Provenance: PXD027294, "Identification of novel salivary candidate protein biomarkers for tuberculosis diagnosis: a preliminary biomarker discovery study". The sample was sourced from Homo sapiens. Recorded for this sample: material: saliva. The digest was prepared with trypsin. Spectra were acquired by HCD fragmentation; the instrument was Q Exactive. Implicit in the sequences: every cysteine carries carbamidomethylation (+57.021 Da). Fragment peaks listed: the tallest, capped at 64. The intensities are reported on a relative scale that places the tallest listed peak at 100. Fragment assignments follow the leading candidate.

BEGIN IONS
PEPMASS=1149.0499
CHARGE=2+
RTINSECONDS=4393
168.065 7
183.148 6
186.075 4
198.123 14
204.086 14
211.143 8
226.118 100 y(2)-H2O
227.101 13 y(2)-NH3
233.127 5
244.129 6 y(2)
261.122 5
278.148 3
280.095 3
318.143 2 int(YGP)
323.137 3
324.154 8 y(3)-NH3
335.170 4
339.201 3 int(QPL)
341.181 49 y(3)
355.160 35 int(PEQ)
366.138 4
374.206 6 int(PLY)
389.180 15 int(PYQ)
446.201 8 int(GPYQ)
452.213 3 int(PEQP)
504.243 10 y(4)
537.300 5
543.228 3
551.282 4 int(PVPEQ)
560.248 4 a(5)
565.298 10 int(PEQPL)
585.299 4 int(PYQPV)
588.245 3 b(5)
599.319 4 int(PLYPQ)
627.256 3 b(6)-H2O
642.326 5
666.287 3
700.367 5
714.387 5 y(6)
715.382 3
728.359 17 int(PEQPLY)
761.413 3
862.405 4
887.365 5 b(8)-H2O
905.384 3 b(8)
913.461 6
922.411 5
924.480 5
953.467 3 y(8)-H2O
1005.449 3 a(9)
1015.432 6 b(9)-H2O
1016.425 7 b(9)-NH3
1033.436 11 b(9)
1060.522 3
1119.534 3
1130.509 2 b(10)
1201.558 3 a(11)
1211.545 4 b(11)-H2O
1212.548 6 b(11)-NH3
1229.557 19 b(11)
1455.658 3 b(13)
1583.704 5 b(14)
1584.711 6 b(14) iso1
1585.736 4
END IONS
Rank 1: FGYGYGPYQPVPEQPLYPQP (almost certain, 99%)
PTMs: none
Calculated mass: 2296.0841 Da
Error: +0.5 ppm
Measured neutral mass: 2296.085 Da
Peptide ends: one end was not made by the enzyme